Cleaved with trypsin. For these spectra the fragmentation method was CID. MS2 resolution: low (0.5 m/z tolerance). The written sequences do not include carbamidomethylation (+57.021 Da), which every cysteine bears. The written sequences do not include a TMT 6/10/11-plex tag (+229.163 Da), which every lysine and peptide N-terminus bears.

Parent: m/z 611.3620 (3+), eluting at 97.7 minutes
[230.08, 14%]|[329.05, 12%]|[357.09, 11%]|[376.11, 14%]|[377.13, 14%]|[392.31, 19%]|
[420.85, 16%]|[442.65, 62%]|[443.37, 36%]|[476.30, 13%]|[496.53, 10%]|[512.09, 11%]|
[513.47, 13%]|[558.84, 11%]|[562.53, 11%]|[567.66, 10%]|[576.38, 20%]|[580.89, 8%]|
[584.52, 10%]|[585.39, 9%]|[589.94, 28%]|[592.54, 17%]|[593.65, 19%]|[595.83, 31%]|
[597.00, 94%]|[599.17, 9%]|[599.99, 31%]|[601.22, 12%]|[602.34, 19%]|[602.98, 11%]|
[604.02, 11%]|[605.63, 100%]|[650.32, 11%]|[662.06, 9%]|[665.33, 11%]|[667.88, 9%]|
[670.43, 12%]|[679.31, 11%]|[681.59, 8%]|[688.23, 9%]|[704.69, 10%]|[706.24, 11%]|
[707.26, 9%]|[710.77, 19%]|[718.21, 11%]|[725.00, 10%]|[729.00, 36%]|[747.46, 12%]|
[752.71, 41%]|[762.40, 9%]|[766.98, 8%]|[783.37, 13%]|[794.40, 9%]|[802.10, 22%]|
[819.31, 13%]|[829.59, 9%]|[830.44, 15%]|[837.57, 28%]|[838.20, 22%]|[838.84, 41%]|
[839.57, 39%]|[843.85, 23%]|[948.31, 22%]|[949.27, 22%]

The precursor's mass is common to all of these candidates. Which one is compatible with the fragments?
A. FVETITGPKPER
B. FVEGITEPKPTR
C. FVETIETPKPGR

It's C: FVETIETPKPGR. Matched b and y fragment ions: 7 for A, 7 for B and 13 for C.

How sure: 99%
Matched peaks:
- 329.05: y3
- 442.65: y6++
- 476.30: b2
- 605.63: prec-H2O+++
- 752.71: b9++
- 783.37: y5
- 829.59: b11++